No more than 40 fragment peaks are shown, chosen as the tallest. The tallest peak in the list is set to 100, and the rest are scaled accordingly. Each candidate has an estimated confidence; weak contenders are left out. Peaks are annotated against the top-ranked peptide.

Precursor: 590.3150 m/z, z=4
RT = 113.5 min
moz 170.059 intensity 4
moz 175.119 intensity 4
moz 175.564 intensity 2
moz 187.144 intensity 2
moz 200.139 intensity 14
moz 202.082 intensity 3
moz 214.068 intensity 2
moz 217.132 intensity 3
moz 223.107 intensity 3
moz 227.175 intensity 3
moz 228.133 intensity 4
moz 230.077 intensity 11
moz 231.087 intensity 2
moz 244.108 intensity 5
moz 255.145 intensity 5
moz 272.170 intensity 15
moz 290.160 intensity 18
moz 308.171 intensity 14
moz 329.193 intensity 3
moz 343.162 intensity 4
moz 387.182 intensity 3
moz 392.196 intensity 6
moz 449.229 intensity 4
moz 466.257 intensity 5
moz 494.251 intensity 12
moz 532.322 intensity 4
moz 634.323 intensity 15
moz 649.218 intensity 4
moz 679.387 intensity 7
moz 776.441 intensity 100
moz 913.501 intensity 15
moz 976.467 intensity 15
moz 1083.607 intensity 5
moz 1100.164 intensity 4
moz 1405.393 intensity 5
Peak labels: 175.119: y1 | 272.170: y2 | 532.322: y4 | 679.387: y5 | 776.441: y6 | 913.501: y7 | 1083.607: y9 | 200.139: b2 | 634.323: b6 | 976.467: b9 | 255.145: y2-17 | 202.082: int DN-28 | 228.133: int NL | 230.077: int DN | 244.108: int WG | 308.171: int GIH | 343.162: int IDN | 392.196: int PFF | 494.251: int WGIH
Best match: AKEFTGIDNLWGIHPFFIPR
Match confidence: confident, 99%
Modifications: none | Elemental formula: C114H164N28O27 | Theoretical neutral mass: 2357.2321 Da | Precursor error: -0.5 ppm | Matched intensity: 79% | Bond coverage: 10 of 19 | Source protein: Midasin (MDN1, Q9NU22) | Position in protein: 1694-1713

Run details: The material is from Homo sapiens. Recorded for this sample: material: cultured cells; fraction: HILIC fraction 11. Enzyme used for proteolysis: trypsin. The spectra were recorded with HCD fragmentation.